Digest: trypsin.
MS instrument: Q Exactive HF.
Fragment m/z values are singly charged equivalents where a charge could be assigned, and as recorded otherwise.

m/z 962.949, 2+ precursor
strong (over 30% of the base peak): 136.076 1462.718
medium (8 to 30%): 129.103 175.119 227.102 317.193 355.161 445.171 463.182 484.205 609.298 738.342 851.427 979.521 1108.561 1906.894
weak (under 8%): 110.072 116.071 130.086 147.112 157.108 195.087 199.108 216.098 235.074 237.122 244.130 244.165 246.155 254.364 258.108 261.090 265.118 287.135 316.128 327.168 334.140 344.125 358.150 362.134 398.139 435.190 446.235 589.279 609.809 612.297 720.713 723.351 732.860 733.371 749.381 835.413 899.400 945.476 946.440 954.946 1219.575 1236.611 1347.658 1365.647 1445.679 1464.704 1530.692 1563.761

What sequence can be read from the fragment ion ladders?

The precursor is at m/z 962.949, its charge is 2+, and its neutral mass is 1923.883 Da.

For the y series, read from the C-terminus and start from water plus a proton (19.018):
y1 175.119: +156.101 = R
y2 246.155: +71.036 = A
y3 317.193: +71.038 = A
y4 446.235: +129.042 = E
y5 609.298: +163.063 = Y
y6 738.342: +129.044 = E
y7 851.427: +113.085 = L/I
y8 979.521: +128.094 = K
y9 1108.561: +129.040 = E
y10 1236.611: +128.050 = Q
y12 1462.718: +226.107 = a gap that may be E + P (this step gives no order)
y13 1563.761: +101.043 = T
End of the y ladder to MH+: 361.13 = an unresolved gap

b series | from N-terminus | start H+ (1.007):
b? 362.134: +361.127 = an unresolved gap
b? 463.182: +101.048 = T

So far the sequence reads [gap 361.127]T[gap 226.107]QEKLEYEAAR, with masses in place of the unread parts. Mass does not tell L from I, so L stands for either.

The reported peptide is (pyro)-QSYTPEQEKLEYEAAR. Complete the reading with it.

361.127 = (pyro)-QSY (calculated 361.127)
226.107 = PE (calculated 226.095)
Calculated mass 1923.885 Da; observed 1923.883 Da.

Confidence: 99%
Ions assigned: 136.08 is Imm-Y; 157.11 is y1-H2O; 175.12 is y1; 199.11 is TP internal; 227.10 is PE internal; 237.12 is YT-CO internal; 246.16 is y2; 258.11 is EQ internal; 265.12 is YT internal; 317.19 is y3; 334.14 is a3; 344.13 is b3-H2O; 355.16 is PEQ internal; 362.13 is b3; 435.19 is a4; 445.17 is b4-H2O; 446.24 is y4; 463.18 is b4; 484.21 is PEQE internal; 609.30 is y5; 609.81 is y10-H2O++; 612.30 is PEQEK internal; 723.35 is y12-NH3++; 738.34 is y6; 851.43 is y7; 979.52 is y8; 1108.56 is y9; 1236.61 is y10; 1347.66 is y11-H2O; 1445.68 is y12-NH3; 1462.72 is y12; 1563.76 is y13